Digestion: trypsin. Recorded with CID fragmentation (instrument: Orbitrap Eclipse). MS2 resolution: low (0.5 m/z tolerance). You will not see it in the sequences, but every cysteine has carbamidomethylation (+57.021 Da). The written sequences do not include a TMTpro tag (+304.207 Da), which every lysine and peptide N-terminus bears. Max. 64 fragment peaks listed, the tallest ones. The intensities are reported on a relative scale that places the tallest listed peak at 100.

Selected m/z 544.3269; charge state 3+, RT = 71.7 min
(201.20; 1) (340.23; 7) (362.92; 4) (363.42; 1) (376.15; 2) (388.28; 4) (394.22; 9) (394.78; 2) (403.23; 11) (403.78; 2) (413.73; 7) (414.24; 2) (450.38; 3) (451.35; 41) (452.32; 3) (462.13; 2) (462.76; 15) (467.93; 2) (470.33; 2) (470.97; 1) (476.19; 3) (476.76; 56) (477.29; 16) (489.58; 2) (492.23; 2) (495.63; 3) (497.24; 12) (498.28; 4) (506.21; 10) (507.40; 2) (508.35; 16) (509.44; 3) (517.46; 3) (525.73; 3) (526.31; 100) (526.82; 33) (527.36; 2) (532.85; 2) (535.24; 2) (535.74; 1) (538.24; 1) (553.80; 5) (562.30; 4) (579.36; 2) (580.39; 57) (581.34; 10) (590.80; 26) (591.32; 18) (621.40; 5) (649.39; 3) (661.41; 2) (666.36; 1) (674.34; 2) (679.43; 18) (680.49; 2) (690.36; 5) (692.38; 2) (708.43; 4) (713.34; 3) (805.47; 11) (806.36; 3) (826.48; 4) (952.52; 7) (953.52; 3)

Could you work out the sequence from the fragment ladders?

The precursor ion (m/z 544.3269, charge 3+) has a neutral mass of 1629.959 Da.

y series, C-terminal residue first, counted from water plus a proton (19.018):
y1 451.35: +432.33 = K(+304.21)
y2 580.39: +129.04 = E
y3 679.43: +99.04 = V
y4 826.48: +147.05 = F
Interval from the last y ion to the full peptide (MH+): 804.49 = a gap that this step does not resolve

The b-ion series, read from the N-terminus, with a start of 1.007 (one proton):
b? 591.32: +590.31 = a gap that this step does not resolve
b? 692.38: +101.06 = T
b? 805.47: +113.09 = L/I
b? 952.52: +147.05 = F
From the last b ion to the whole peptide (MH+ - H2O): 660.44 = a gap that this step does not resolve

So far the sequence reads [590.31 Da]TLFVEK, with masses in place of the unread parts. L is written for L/I.

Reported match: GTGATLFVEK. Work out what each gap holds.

Gap 590.31 -> [+304.2071]-GTGA (590.335)
Whole peptide: calculated 1629.959 Da, measured 1629.959.

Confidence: 99%
Matched peaks:
ion	m/z
y1	451.35
y2	580.39
y3	679.43
y3(2+)	340.23
y4	826.48
y4(2+)	413.73
y5(2+)	470.33
b4	591.32
b5	692.38
b6	805.47
b6(2+)	403.23
b7	952.52
b7(2+)	476.76
b8(2+)	526.31
b9(2+)	590.80
y3-H2O	661.41
b6-H2O(2+)	394.22
a3	492.23
y1 13C	452.32
y2 13C	581.34
y3 13C	680.49
b6 13C	806.36
b7 13C	953.52